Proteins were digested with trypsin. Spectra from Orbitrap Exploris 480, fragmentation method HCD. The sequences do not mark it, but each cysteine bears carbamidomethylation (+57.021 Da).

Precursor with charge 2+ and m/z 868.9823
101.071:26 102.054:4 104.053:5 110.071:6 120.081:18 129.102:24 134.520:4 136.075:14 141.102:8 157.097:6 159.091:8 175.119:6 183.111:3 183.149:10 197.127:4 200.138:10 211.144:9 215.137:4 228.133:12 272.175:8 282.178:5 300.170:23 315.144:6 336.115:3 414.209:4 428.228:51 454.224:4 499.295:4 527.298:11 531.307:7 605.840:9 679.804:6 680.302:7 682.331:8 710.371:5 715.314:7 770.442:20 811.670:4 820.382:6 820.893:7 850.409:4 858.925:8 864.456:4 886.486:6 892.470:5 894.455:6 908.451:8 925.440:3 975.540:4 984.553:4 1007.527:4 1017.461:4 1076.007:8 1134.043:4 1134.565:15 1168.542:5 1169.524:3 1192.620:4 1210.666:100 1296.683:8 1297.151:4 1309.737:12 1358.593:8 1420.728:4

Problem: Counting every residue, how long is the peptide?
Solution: 15 residues long.

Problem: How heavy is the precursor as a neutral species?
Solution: 1735.950 Da, from (m/z − 1.00728) × 2.

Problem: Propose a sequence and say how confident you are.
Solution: LWQVPETLPQEVLGK
Probability correct: 0.99

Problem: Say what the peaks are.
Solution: 101.071 = immonium Q, 102.054 = immonium E, 129.102 = y(1)-H2O, 159.091 = immonium W, 183.149 = int. LP-CO, 197.127 = int. VP, 200.138 = int. QV-CO, 211.144 = int. LP, 215.137 = int. TL, 228.133 = int. QV, 272.175 = a(2), 300.170 = b(2), 315.144 = int. WQ, 428.228 = b(3), 527.298 = b(4), 605.840 = y(11)^2, 770.442 = y(7), 984.553 = y(9), 1192.620 = b(10), 1210.666 = y(11), 1309.737 = y(12), 1420.728 = b(12)

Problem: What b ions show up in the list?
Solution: b2, b3, b4, b10 and b12.

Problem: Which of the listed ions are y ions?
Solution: y7, y9, y11 and y12.

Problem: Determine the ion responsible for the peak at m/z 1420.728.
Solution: At m/z 1420.728 the ion is b(12), which denotes the first 12 residues (LWQVPETLPQEV), charge 1+.

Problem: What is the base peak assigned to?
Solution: At m/z 1210.666: y(11), corresponding to the last 11 residues (PETLPQEVLGK), charge 1+.